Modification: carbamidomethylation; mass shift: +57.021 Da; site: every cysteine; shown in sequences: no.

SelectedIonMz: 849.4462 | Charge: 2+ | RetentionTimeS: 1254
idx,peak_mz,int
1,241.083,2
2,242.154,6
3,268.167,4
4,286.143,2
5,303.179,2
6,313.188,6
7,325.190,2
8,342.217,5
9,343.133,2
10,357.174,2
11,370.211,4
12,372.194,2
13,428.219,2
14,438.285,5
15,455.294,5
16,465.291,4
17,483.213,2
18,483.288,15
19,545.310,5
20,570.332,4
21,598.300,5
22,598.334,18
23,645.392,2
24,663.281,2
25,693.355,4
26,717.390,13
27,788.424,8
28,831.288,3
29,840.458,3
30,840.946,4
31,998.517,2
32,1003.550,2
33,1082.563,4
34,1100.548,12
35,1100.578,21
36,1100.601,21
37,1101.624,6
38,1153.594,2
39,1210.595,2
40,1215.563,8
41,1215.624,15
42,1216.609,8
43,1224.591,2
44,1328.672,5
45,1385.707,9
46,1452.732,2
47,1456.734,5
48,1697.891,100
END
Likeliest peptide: GLAAGLDPNTATAGELAR
Certainty: 0.99
Molecular formula: C71H120N22O26 | Calculated monoisotopic mass: 1696.8744 Da | Precursor error: +2.0 ppm | Bonds covered: 11 of 17 | Residues the ladder does not order: G1-A3, P8-T10, E15-L16, A17-R18
Fragment ions: [(545.310, "y5"), (717.390, "y7"), (788.424, "y8"), (1100.578, "y11"), (1328.672, "y13"), (1385.707, "y14"), (693.355, "y14++"), (1456.734, "y15"), (242.154, "b3"), (313.188, "b4"), (370.211, "b5"), (483.288, "b6"), (1082.563, "b12"), (1153.594, "b13"), (1210.595, "b14"), (1452.732, "b16"), (342.217, "y3-NH3"), (598.334, "y6-H2O"), (465.291, "b6-H2O"), (840.946, "prec-NH3++"), (1697.891, "prec"), (286.143, "int GLD")]

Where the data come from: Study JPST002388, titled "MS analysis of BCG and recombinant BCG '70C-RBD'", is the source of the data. Peptides were produced with trypsin as the protease. Instrument = TripleTOF 5600.